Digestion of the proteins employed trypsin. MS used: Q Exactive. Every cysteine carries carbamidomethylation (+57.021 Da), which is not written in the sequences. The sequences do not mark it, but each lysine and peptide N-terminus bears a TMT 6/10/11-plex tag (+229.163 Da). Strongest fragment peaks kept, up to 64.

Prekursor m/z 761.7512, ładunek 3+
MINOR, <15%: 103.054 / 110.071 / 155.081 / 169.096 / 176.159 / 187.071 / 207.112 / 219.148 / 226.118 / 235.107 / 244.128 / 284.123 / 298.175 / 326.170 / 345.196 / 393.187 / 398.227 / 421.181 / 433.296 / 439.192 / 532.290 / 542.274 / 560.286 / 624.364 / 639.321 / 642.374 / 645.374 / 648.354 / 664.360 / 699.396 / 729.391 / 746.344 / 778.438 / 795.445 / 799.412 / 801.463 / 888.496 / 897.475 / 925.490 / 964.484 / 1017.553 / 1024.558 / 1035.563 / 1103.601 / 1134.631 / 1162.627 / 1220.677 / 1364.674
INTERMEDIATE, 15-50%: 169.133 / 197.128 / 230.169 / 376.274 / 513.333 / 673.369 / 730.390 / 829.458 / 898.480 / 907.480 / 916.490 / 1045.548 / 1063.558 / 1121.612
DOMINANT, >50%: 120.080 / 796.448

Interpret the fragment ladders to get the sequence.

The 3+ precursor at m/z 761.7512 corresponds to a neutral mass of 2282.232 Da.

The y series is read from the C-terminus and starts from water plus a proton (19.018):
y1 376.274: +357.256 = K(+229.16)
y2 513.333: +137.059 = H
y3 642.374: +129.041 = E
y4 699.396: +57.022 = G
y5 796.448: +97.052 = P
y6 925.490: +129.042 = E
y7 1024.558: +99.068 = V
y8 1121.612: +97.054 = P
y9 1220.677: +99.065 = V
Going from the last y ion to the whole peptide (MH+): 1062.56 = a gap that this step does not resolve

Here is the b series, read from the N-terminus and starting from a proton (1.007):
b1 345.196: +344.189 = D with the terminal +229.16
b3 560.286: +215.090 = tentatively N + T, or Q + S, order unknown
b4 673.369: +113.083 = L/I
b5 730.390: +57.021 = G
b6 829.458: +99.068 = V
b7 916.490: +87.032 = S
b8 1063.558: +147.068 = F
b9 1162.627: +99.069 = V

Sequence with mass gaps: D(215.090 Da)LGVSFVPVEPGEHK. Mass does not tell L from I, so L stands for either.

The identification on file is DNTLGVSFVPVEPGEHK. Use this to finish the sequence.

NT weighs 215.091, for the gap of 215.090.
Whole peptide: calculated 2282.231 Da, measured 2282.232.

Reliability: 99%
Interpreted peaks: 110.071: immonium H, 120.080: immonium F, 155.081: internal-PG, 169.133: internal-VP-CO, 187.071: internal-GE, 197.128: internal-VP, 207.112: internal-SF-CO, 226.118: internal-GVS-H2O, 230.169: cleaved tag, 235.107: internal-SF, 244.128: internal-GVS, 284.123: internal-EPG, 326.170: internal-PVE, 345.196: b_1+, 376.274: y_1+, 421.181: internal-PGEH, 513.333: y_2+, 532.290: a_3+, 542.274: b_3-H2O+, 560.286: b_3+, 624.364: y_3-H2O+, 642.374: y_3+, 645.374: a_4+, 673.369: b_4+, 699.396: y_4+, 730.390: b_5+, 778.438: y_5-H2O+, 796.448: y_5+, 801.463: a_6+, 829.458: b_6+, 888.496: a_7+, 898.480: b_7-H2O+, 907.480: y_6-H2O+, 916.490: b_7+, 925.490: y_6+, 1024.558: y_7+, 1035.563: a_8+, 1045.548: b_8-H2O+, 1063.558: b_8+, 1103.601: y_8-H2O+, 1121.612: y_8+, 1134.631: a_9+, 1162.627: b_9+, 1220.677: y_9+